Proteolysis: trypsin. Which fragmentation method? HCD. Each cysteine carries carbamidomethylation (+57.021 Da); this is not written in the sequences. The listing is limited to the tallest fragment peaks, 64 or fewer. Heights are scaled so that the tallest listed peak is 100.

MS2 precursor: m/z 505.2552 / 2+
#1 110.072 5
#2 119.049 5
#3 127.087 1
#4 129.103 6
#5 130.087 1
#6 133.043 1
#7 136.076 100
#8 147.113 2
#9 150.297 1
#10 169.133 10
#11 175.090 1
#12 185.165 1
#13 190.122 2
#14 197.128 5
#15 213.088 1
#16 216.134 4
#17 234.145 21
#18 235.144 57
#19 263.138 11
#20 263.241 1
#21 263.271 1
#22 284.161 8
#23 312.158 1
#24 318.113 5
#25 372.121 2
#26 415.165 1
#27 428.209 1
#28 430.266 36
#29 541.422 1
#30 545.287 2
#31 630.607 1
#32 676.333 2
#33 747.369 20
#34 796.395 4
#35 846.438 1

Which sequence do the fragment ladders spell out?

Precursor m/z = 505.2552, charge = 2+, neutral mass = 1008.496 Da.

In the y series, reading runs from the C-terminus and begins at water plus a proton (19.018):
y1 147.113: +128.095 = K
y2 234.145: +87.032 = S
y4 430.266: +196.121 = tentatively P + V, order unknown
y5 545.287: +115.021 = D
y6 676.333: +131.046 = M
y7 747.369: +71.036 = A
y8 846.438: +99.069 = V
Going from the last y ion to the whole peptide (MH+): 163.07 = Y

Partial sequence: YVAMD<196.121>SK.

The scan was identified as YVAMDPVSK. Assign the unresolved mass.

- PV: calculated 196.121, observed 196.121
The whole peptide comes to 1008.495 Da, against 1008.496 measured.

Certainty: almost certain
Annotated peaks: 147.113 [y1], 234.145 [y2], 430.266 [y4], 545.287 [y5], 676.333 [y6], 747.369 [y7], 846.438 [y8], 263.138 [b2], 129.103 [y1-H2O], 130.087 [y1-NH3], 216.134 [y2-H2O], 235.144 [a2], 169.133 [int. PV-CO], 197.128 [int. PV], 213.088 [int. DP], 284.161 [int. PVS], 312.158 [int. DPV], 318.113 [int. AMD], 415.165 [int. AMDP], 136.076 [Imm-Y]